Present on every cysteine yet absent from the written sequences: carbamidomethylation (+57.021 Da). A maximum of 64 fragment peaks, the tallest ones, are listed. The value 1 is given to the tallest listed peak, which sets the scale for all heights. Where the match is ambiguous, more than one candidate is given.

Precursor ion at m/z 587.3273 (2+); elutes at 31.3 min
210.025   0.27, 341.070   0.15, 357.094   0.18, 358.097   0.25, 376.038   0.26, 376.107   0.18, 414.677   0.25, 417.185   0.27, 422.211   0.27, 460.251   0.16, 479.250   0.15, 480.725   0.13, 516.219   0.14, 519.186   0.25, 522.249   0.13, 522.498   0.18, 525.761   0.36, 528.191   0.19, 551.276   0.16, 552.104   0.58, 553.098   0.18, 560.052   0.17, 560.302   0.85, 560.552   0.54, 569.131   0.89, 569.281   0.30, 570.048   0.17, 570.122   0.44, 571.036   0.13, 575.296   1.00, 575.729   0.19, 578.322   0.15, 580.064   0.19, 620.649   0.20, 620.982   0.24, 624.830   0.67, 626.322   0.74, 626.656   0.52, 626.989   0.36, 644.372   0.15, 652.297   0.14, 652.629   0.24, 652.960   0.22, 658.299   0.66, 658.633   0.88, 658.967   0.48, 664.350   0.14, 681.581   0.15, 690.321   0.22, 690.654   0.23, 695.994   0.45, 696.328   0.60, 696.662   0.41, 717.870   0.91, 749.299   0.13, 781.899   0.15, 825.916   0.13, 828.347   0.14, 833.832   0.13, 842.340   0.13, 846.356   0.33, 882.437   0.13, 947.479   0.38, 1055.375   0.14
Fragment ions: 460.251 = y4 | 578.322 = precursor-H2O 2+ | 644.372 = y6 | 947.479 = y9
Matches:
#1 IIDTSAIIDGR - 90%
Elemental formula: C50H88N14O18 | Bonds covered: 3 of 10 | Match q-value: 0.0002 | Precursor neutral mass: 1172.640 Da | Stretches of unproven order: D3-S5, A6-I7, I8-R11

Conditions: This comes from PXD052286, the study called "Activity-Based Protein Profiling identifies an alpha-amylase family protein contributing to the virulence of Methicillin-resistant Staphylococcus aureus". The analysed material came from Staphylococcus aureus. enzyme=trypsin. The spectra come from LTQ Orbitrap, and fragmentation was by CID.